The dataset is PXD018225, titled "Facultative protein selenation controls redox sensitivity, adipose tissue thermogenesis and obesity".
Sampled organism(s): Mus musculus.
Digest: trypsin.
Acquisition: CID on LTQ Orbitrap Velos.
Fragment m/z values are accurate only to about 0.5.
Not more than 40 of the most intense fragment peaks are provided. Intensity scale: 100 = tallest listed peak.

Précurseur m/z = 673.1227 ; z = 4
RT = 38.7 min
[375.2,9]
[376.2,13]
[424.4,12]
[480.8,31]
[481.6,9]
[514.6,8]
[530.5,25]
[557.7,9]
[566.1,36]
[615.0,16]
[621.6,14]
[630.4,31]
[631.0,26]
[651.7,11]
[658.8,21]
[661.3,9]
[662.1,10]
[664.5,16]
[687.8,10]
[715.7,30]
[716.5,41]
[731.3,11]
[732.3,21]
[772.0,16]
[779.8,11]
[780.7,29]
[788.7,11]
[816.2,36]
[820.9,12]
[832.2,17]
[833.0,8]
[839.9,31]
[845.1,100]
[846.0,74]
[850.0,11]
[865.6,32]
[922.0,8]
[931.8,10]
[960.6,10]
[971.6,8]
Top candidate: (+229.16)-SRFEMFSNSDEAVINK(+229.16)K(+229.16) (almost certain, 99%)
Mods: a TMT 6/10/11-plex tag on the N-terminus, a TMT 6/10/11-plex tag on K16 and a TMT 6/10/11-plex tag on K17 | Share of listed intensity explained: 45% | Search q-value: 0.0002 | Protein: F-box/LRR-repeat protein 20 (Fbxl20, Q9CZV8)
Fragment annotation:
[375.2,9] "b4²⁺"
[376.2,13] "y1"
[424.4,12] "y3²⁺"
[480.8,31] "y4²⁺"
[481.6,9] "none"
[514.6,8] "b6²⁺"
[530.5,25] "y5²⁺"
[557.7,9] "none"
[566.1,36] "y6²⁺"
[615.0,16] "b8²⁺"
[621.6,14] "none"
[630.4,31] "y7²⁺"
[631.0,26] "none"
[651.7,11] "none"
[658.8,21] "none"
[661.3,9] "none"
[662.1,10] "none"
[664.5,16] "none"
[687.8,10] "y8²⁺"
[715.7,30] "b10²⁺ or y2-H2O"
[716.5,41] "none"
[731.3,11] "b4-H2O or y9²⁺"
[732.3,21] "none"
[772.0,16] "none"
[779.8,11] "none"
[780.7,29] "b11²⁺"
[788.7,11] "y10²⁺"
[816.2,36] "b12²⁺"
[820.9,12] "none"
[832.2,17] "y11²⁺"
[833.0,8] "none"
[839.9,31] "none"
[845.1,100] "none"
[846.0,74] "none"
[850.0,11] "none"
[865.6,32] "b13²⁺"
[922.0,8] "b14²⁺"
[931.8,10] "none"
[960.6,10] "y4"
[971.6,8] "none"